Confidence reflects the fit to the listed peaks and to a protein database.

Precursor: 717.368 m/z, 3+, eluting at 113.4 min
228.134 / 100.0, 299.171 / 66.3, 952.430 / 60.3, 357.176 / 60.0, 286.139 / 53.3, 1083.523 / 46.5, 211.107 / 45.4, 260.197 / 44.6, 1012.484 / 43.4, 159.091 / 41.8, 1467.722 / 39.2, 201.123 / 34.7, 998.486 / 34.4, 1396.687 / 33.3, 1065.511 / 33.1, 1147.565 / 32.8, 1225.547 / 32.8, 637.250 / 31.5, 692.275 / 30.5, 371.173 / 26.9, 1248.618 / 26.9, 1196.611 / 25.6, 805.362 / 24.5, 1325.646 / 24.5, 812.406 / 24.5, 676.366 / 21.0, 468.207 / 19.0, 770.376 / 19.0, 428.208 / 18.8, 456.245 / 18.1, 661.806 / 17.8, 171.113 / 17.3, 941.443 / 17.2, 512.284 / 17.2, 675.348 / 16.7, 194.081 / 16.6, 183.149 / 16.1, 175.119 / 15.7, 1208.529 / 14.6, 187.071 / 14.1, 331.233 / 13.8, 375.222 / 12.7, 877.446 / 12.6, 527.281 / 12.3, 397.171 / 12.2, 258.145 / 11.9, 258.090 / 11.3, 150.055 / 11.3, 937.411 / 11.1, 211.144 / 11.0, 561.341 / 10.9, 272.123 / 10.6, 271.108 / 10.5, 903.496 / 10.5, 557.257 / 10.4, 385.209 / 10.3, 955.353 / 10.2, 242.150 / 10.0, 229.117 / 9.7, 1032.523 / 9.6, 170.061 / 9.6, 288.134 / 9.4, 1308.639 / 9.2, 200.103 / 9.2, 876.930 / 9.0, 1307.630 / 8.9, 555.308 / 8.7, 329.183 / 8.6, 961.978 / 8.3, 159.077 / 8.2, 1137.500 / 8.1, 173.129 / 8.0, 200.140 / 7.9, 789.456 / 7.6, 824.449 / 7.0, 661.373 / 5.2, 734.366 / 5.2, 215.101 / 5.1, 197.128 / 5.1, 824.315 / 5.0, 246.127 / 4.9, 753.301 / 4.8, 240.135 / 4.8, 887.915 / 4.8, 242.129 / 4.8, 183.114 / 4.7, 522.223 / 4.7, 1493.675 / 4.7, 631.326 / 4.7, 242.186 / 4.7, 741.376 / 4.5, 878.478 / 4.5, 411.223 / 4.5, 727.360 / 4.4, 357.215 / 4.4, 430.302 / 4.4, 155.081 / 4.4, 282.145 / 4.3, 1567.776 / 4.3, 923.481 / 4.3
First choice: VQAVDAVAAELAAEHYHDIK
Conf.: 99%
Could also be: none found
Theoretical neutral mass: 2149.0804 Da
Cleavages seen: 15 of 19
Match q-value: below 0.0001
Organism: Mus musculus
Measured neutral mass: 2149.082 Da
Peak labels: 260.197 -> y2 +IK | 375.222 -> y3 +D | 512.284 -> y4 +H | 675.348 -> y5 +Y | 812.406 -> y6 +H | 941.443 -> y7 +E | 1012.484 -> y8 +A | 1083.523 -> y9 +A | 1196.611 -> y10 +L | 1325.646 -> y11 +E | 1396.687 -> y12 +A | 1467.722 -> y13 +A | 734.366 -> y13²⁺ | 876.930 -> y16²⁺ +DAV | 961.978 -> y18²⁺ +AV | 228.134 -> b2 +VQ | 299.171 -> b3 +A | 242.186 -> y2-H2O | 357.215 -> y3-H2O | 1065.511 -> y9-H2O | 1307.630 -> y11-H2O | 211.107 -> b2-NH3 | 282.145 -> b3-NH3 | 200.140 -> a2 | 242.150 -> int. AVA | 272.123 -> int. AAE | 286.139 -> int. AVD | 357.176 -> int. AVDA | 385.209 -> int. VDAV | 1308.639 -> y11-H2O M+1
Likely also present: WTDENIDMVALK, charge 2, m/z 717.85; its peaks: 288.134 -> b2 | 331.233 -> y3 | 430.302 -> y4 | 561.341 -> y5 | 676.366 -> y6 | 789.456 -> y7 | 903.496 -> y8 | 1147.565 -> y10 | 1248.618 -> y11

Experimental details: The specimen is from Mus musculus. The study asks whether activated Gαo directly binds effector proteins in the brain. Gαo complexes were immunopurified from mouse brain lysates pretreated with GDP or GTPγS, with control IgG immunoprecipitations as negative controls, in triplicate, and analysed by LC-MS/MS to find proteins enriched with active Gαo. Sample details: material: whole brain lysate immunoprecipitate; treatment: anti-Gαo IP, GTPγS; dose: 100 µM nucleotide; extract: gel plug in-gel tryptic digest. Cleavage enzyme: trypsin. Instrument used: Q Exactive Plus.